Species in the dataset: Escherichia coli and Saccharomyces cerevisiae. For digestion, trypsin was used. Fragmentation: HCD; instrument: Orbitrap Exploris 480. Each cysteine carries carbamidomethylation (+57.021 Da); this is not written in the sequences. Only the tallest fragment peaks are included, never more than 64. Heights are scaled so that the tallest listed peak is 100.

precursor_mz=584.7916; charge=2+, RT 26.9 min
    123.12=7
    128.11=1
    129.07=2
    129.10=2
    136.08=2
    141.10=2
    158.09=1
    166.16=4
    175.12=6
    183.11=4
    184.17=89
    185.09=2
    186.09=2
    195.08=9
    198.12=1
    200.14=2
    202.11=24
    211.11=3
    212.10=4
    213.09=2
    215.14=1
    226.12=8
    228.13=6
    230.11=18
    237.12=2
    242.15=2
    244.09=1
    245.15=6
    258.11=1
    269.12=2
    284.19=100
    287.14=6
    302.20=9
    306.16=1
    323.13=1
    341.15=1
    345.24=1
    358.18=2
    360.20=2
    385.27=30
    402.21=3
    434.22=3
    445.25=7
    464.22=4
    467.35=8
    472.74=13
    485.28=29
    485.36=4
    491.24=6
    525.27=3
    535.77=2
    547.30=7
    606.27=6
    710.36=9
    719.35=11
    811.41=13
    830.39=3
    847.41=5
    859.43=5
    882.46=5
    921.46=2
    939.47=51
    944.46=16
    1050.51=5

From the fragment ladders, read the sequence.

The uncharged mass of the precursor at m/z 584.7916 (2+) is 1167.569 Da.

We read the y series from the C-terminus, starting from water plus a proton (19.018):
y1 175.12: +156.10 = R
y2 306.16: +131.04 = M
y3 434.22: +128.06 = Q
y4 547.30: +113.08 = L/I
y5 710.36: +163.06 = Y
y6 811.41: +101.05 = T
y7 882.46: +71.05 = A
y8 939.47: +57.01 = G
What is left from the last y ion to MH+: 229.11 = a gap consistent with Q + T

b series, N-terminal residue first, counted from a proton (1.007):
b2 230.11: +229.10 = a gap consistent with Q + T
b3 287.14: +57.03 = G
b4 358.18: +71.04 = A

Sequence with mass gaps: [229.10 Da]GATYLQMR. Mass does not tell L from I, so L stands for either.

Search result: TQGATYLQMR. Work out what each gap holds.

TQ accounts for the 229.10 gap (calc. 229.106).
The whole peptide comes to 1167.571 Da, against 1167.569 measured.

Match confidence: 99%
Peak identities:
- Y immonium, 136.08
- y1-NH3, 158.09
- y1, 175.12
- b2-H2O, 212.10
- b2-NH3, 213.09
- b2, 230.11
- b3-H2O, 269.12
- b3, 287.14
- y2, 306.16
- b4-NH3, 341.15
- b4, 358.18
- y3, 434.22
- y9-H2O^2+, 525.27
- y4, 547.30
- y5, 710.36
- y6, 811.41
- y7, 882.46
- y8-H2O, 921.46
- y8, 939.47
- y9-NH3, 1050.51